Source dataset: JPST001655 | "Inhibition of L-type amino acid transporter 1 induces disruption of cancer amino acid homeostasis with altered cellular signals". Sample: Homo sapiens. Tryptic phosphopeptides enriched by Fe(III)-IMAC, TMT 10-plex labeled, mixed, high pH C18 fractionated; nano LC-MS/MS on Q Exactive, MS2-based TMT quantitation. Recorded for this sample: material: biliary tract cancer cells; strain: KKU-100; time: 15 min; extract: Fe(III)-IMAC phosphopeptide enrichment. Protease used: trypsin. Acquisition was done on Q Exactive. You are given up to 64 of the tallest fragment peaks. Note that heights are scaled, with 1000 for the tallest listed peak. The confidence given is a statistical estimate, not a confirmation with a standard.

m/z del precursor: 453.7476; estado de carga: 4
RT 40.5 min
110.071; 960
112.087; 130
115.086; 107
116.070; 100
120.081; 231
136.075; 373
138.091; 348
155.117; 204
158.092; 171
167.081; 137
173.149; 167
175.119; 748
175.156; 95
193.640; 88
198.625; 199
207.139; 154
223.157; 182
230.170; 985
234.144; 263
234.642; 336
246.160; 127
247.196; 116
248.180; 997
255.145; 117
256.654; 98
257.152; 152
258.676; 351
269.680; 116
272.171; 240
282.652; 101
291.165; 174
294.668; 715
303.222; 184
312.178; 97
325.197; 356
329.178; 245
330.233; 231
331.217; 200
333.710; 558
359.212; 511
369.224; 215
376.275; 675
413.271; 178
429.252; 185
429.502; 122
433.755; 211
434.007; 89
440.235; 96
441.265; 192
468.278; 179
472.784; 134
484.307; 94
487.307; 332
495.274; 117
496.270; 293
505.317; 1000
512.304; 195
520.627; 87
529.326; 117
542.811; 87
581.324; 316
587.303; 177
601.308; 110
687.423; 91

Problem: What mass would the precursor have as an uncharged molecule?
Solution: (m/z − 1.00728) × 4 = 1810.961 Da.

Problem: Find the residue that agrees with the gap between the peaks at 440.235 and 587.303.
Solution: Here the gap is 147.068, a match for phenylalanine (F) with its residue mass of 147.068.

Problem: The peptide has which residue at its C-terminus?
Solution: R, arginine.

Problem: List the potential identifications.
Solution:
1) (tmt)-RSDS(ph)IK(tmt)FQHR 0.95

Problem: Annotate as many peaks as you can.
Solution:
mz,ion
175.12,y1
312.18,y2
440.24,y3
587.30,y4
472.78,y5^2
529.33,y6^2
193.64,b1^2
294.67,b3^2
158.09,y1-NH3
329.18,b4-H3PO4^2
429.25,precursor-H3PO4^4
110.07,imm H
112.09,imm R-NH3
120.08,imm F
230.17,tag ion
429.50,precursor-H3PO4^4 iso1

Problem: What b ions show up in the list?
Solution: b1 and b3.

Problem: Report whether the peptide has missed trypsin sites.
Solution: 2; cleavage was missed after R1 and K6.

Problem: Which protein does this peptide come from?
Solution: Disks large homolog 5 (DLG5, Q8TDM6), residues 1018 to 1027.